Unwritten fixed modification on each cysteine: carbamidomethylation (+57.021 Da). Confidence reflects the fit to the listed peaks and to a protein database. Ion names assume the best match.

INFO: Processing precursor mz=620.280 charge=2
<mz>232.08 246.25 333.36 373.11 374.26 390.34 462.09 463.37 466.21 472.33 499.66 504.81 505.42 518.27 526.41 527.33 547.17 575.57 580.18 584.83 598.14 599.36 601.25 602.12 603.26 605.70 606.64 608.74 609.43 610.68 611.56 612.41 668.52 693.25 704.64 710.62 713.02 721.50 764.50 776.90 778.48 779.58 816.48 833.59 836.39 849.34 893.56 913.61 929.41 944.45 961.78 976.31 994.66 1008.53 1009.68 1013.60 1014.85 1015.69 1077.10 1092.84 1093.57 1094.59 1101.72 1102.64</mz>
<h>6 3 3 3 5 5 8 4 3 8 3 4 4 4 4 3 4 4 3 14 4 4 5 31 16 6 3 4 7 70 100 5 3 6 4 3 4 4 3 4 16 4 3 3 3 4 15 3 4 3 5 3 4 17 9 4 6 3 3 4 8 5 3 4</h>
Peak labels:
246.25	y2
374.26	y3
778.48	y6
893.56	y7
1008.53	y8
584.83	y9(2+)
232.08	b2
462.09	b4
1093.57	b9
976.31	b8-H2O
611.56	p-H2O(2+)
779.58	y6 M+1
1009.68	y8 M+1
1094.59	b9 M+1
Candidates, best first:
1) ACDDCPFKVK [99%]
Calculated monoisotopic mass: 1238.5424 Da
Explained intensity: 41%
Cleavages seen: 7 of 9
Protein: Integrin beta-4 (Itgb4, A2A863)
Location: 649-658
Measured neutral mass: 1238.545 Da

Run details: The origin of the sample is Mus musculus. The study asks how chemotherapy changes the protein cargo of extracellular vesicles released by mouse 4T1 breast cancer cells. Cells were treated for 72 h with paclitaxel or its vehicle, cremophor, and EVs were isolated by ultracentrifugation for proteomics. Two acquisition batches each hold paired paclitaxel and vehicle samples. Recorded for this sample: strain: 4T1; material: extracellular vesicles; treatment: vehicle (cremophor); time: 72 h; medium: EV-depleted medium with 5% FBS. The instrument was LTQ Orbitrap Elite. Low-resolution MS/MS; allow 0.5 m/z on fragment masses.